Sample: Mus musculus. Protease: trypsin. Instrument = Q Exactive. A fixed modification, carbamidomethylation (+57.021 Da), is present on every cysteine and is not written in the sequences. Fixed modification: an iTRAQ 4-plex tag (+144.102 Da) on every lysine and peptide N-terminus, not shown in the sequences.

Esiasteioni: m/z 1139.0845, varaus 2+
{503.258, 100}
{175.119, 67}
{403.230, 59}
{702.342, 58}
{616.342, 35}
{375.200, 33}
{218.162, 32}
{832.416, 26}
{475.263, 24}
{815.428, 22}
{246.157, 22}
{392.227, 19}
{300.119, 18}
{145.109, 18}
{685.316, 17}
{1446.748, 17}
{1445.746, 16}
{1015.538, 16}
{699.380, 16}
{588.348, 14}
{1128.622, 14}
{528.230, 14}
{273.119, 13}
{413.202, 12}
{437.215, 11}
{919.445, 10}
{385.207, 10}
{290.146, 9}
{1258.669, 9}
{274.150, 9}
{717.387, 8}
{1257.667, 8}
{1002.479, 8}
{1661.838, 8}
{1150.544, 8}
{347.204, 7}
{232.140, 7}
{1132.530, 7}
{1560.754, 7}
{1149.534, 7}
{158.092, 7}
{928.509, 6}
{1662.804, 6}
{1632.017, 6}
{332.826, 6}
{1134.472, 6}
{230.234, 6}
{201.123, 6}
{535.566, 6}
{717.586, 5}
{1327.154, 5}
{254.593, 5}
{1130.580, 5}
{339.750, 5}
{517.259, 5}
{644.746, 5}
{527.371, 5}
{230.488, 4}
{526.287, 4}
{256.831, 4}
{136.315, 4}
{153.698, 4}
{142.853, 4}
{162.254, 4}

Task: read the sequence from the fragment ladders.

In neutral form, the 2+ precursor at m/z 1139.0845 has a mass of 2276.154 Da.

The y ladder begins at 19.018 (water plus a proton) and is read from the C-terminus:
y1 175.119: +156.101 = R
y2 290.146: +115.027 = D
y3 403.230: +113.084 = L/I
y? 702.342: +299.112 = an unresolved gap
y? 815.428: +113.086 = L/I
y? 928.509: +113.081 = L/I
y? 1015.538: +87.029 = S
y? 1128.622: +113.084 = L/I
y? 1257.667: +129.045 = E
y? 1445.746: +188.079 = maybe G + M, or S + T; order not shown
Subtracting the last y ion from MH+: 831.42 = an unresolved gap

Reading from the N-terminal end, the b series starts at a proton (1.007):
b1 246.157: +245.150 = T with the terminal +144.10
b2 375.200: +129.043 = E
b3 503.258: +128.058 = Q
b4 616.342: +113.084 = L/I
b5 717.387: +101.045 = T
b6 832.416: +115.029 = D
b7 919.445: +87.029 = S
b9 1149.534: +230.089 = maybe E + T, or M + V; order not shown

The complement of y 1257.667 lies 101.06 from b 919.445: T

Sequence with mass gaps: TEQLTDSTELSLL<gap 299.112>LDR. Any L could be I.

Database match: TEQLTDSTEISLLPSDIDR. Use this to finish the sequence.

- PSD: calculated 299.112, observed 299.112
Peptide mass: 2276.151 Da (calculated).

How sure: confident
What each peak is:
- intact tag, 145.109
- y1-NH3+, 158.092
- y1+, 175.119
- int. IS, 201.123
- a1+, 218.162
- b1+, 246.157
- y2-NH3+, 273.119
- y2+, 290.146
- int. PSD, 300.119
- a2+, 347.204
- b2+, 375.200
- y3+, 403.230
- int. LPSD, 413.202
- a3+, 475.263
- b3+, 503.258
- int. PSDID, 528.230
- a4+, 588.348
- b4+, 616.342
- y6-NH3+, 685.316
- b5-H2O+, 699.380
- y6+, 702.342
- b5+, 717.387
- y7+, 815.428
- b6+, 832.416
- b7+, 919.445
- y8+, 928.509
- b8-H2O+, 1002.479
- y9+, 1015.538
- y10+, 1128.622
- b9+, 1149.534
- b9+ isotope, 1150.544
- y11+, 1257.667
- y11+ isotope, 1258.669
- y13+, 1445.746
- y13+ isotope, 1446.748